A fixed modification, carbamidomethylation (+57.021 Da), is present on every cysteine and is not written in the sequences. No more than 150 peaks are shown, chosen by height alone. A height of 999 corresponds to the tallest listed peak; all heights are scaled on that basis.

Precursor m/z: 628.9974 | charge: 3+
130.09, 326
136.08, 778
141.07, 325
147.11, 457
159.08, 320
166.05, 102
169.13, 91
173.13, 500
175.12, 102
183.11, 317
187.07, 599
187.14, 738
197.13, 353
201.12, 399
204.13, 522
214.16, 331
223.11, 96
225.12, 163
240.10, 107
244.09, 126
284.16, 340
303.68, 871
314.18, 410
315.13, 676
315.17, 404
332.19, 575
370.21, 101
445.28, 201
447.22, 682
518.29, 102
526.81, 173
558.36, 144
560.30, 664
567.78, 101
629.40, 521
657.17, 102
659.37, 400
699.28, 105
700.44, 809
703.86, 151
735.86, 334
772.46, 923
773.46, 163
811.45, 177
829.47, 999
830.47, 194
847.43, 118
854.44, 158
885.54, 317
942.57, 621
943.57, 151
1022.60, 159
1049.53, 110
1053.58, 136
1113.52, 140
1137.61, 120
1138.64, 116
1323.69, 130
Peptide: ISTIM(+15.99)DADHILVLDQGK, probability 99%
Calculated mass: 1883.9663 Da | Precursor error: +2.2 ppm | Backbone bonds with an ion: 13 of 16 | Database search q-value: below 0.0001 | From protein: ABC transporter ATP-binding protein (IGS65_003585, A0AAX1K4C0)
Fragment annotation:
y1-NH3	130.09
y1	147.11
a2	173.13
b2-H2O	183.11
b2	201.12
y2	204.13
b3-H2O	284.16
y3-H2O	314.18
y3-NH3	315.17
y3	332.19
y4	447.22
y5	560.30
y6	659.37
y13-CH4SO++	703.86
y13++	735.86
y7	772.46
y7 isotope	773.46
y8	885.54
y9	1022.60
b10-CH4SO	1049.53
b10	1113.52
y10	1137.61
y12	1323.69
Probably co-isolated: GEQLEAAINALK/2 at m/z 628.85, with b2 187.07, b3 315.13, y4 445.28, y5 558.36, y6 629.40, y7 700.44, y8 829.47, y9 942.57

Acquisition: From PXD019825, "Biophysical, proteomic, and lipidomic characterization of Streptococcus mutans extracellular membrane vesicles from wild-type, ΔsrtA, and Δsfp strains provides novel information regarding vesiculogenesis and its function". The sample comes from Streptococcus mutans serotype C. The sample: material: cytoplasmic membrane; medium: Terleckyj defined medium; genotype: wild type. The enzyme used for digestion was trypsin. Spectra were acquired on Q Exactive HF.